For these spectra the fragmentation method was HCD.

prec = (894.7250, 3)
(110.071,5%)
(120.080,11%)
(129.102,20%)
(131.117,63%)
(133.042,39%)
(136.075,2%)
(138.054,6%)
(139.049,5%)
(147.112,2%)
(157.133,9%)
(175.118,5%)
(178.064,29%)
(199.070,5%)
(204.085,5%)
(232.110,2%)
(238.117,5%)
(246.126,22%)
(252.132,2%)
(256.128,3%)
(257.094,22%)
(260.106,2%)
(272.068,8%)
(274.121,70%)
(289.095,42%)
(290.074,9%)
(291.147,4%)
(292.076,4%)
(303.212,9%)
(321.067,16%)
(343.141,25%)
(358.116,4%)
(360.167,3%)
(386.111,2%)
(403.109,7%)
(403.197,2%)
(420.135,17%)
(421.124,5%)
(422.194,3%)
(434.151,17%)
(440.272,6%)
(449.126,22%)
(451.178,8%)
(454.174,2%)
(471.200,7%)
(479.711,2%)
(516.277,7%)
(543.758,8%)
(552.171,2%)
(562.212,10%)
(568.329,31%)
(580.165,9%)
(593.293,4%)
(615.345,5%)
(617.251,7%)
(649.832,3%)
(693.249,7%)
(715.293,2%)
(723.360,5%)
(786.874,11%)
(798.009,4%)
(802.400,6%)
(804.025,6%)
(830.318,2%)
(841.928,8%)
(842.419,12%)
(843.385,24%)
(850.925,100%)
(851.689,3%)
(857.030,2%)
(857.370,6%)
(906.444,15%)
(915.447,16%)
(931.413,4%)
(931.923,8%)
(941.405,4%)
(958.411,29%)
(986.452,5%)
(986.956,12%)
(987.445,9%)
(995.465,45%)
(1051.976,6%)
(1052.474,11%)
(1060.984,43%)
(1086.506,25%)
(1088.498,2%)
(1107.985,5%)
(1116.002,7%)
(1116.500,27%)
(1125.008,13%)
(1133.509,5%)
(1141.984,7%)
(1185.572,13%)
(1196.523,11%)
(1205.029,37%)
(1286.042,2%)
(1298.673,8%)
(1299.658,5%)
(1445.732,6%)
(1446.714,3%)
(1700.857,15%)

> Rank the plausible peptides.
{"LC[Carbamidomethyl]C[Carbamidomethyl]QMC[Carbamidomethyl]EPGTFLVKDC[Carbamidomethyl]DQHRK": "99%"}

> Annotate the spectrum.
850.925 y14^2 | 274.121 b2 | 995.465 y16^2 | 1060.984 y17^2 | 289.095 internal C[Carbamidomethyl]Q | 133.042 immonium C(cam) | 1205.029 y19^2 | 568.329 y4 | 958.411 y7 | 1116.500 y18-17^2 | 1086.506 y8 | 843.385 y6 | 449.126 internal C[Carbamidomethyl]C[Carbamidomethyl]Q | 246.126 a2 | 129.102 y1-18 | 420.135 internal C[Carbamidomethyl]QM | 434.151 b3 | 321.067 internal C[Carbamidomethyl]C[Carbamidomethyl] | 915.447 y15^2 | 906.444 y15-18^2 | 1700.857 y14 | 1125.008 y18^2 | 1185.572 y9 | 842.419 y14-17^2 | 986.956 y16-17^2 | 1052.474 y17-17^2 | 1196.523 y19-17^2 | 120.080 immonium F | 562.212 b4 | 303.212 y2 | 580.165 internal C[Carbamidomethyl]C[Carbamidomethyl]QM | 543.758 y8^2 | 841.928 y14-18^2 | 1298.673 y10 | 471.200 y7-17^2 | 693.249 b5 | 516.277 internal PGTFL | 1116.002 y18-18^2 | 1445.732 y11 | 802.400 y13^2 | 857.370 y20^3 isotope | 1051.976 y17-18^2 | 440.272 y3 | 110.071 immonium H | 238.117 internal PGT-18 | 723.360 y11^2 | 986.452 y16-18^2 | 615.345 internal PGTFLV | 593.293 y9^2 | 292.076 internal MC[Carbamidomethyl] | 649.832 y10^2 | 256.128 internal PGT | 422.194 y6^2 | 232.110 internal QM-28 | 260.106 internal QM | 479.711 y7^2 | 857.030 y20^3 | 403.197 internal PGTF | 147.112 y1